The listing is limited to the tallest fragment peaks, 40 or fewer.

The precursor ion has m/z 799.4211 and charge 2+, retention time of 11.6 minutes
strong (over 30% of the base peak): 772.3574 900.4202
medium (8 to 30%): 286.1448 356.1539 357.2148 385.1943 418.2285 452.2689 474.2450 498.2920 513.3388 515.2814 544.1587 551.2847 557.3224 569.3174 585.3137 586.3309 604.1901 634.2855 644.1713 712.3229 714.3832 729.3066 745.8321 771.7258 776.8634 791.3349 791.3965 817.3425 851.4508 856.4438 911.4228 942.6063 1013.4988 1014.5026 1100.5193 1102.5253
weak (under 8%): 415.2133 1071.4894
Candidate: LGDVISIQPC(+57.02)PD(+57.02)VK, 70%
Assignments: b3 (286.1448), int. DVIS (415.2133), y3 (418.2285), b5 (498.2920), y4 (515.2814), a6 (557.3224), b6 (585.3137), y6 (772.3574), y7 (900.4202), y8 (1013.4988), y9 (1100.5193)

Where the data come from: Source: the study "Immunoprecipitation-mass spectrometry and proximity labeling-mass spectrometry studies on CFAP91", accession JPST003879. The sample is from Mus musculus. The sample: method: nanoLC-MS/MS, timsTOF Pro. Digestion enzyme: trypsin.